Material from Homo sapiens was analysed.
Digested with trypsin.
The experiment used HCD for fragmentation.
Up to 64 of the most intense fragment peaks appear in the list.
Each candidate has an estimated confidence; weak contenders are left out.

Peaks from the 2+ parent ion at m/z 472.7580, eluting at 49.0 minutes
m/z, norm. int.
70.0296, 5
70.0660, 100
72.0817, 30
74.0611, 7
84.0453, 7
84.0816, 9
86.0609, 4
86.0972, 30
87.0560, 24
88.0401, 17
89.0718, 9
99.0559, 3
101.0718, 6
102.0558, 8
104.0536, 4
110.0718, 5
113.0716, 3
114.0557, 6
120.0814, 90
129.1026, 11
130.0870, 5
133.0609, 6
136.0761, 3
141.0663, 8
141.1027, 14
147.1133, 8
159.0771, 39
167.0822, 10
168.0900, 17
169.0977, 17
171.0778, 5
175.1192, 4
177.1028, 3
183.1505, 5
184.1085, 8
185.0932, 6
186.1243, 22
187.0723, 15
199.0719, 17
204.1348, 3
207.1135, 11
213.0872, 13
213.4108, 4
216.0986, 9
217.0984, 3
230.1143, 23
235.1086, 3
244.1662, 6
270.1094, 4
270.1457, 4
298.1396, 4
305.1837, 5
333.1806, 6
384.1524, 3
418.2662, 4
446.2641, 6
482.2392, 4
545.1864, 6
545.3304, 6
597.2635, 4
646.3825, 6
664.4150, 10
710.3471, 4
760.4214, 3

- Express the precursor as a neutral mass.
  Computed: 943.501 Da. Method: (m/z − 1.00728) × 2.

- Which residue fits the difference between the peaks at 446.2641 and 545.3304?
  The difference is 99.0663, which corresponds to valine (V), residue mass 99.0684.

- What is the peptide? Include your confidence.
  (+42.01)-AASQVLGEK
Match confidence: 99%

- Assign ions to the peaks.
  y1+ (147.11); y3+ (333.18); y4+ (446.26); y5+ (545.33); y7+ (760.42); b1+ (114.06); b2+ (185.09); y1-H2O+ (129.10); y1-NH3+ (130.09); b2-H2O+ (167.08); a1+ (86.06); imm. V (72.08); imm. E-H2O (84.05); imm. K-NH3 (84.08); imm. L/I (86.10); imm. Q (101.07); imm. E (102.06)

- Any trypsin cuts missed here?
  None.